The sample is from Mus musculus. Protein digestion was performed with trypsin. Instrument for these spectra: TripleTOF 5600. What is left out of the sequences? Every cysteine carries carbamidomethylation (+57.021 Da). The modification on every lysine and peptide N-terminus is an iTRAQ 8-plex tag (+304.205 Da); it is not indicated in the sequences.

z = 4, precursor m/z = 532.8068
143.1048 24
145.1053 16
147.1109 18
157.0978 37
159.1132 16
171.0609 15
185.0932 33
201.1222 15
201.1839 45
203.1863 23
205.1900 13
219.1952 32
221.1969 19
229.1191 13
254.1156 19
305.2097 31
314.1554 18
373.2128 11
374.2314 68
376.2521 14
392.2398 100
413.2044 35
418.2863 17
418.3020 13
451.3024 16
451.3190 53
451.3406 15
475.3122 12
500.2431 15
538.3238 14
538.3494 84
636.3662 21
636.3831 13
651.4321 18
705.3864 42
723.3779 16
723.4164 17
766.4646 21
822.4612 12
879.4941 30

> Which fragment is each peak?
m/z 451.3190: y1 +K
m/z 538.3494: y2 +S
m/z 651.4321: y3 +L
m/z 766.4646: y4 +D
m/z 392.2398: b1 +S
m/z 636.3662: b3 +PF
m/z 822.4612: b5 +SV
m/z 879.4941: b6 +G
m/z 705.3864: b4-H2O
m/z 413.2044: int. PSLD
m/z 305.2097: cleaved tag

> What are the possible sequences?
- SPFSVGVSPSLDLSK 99%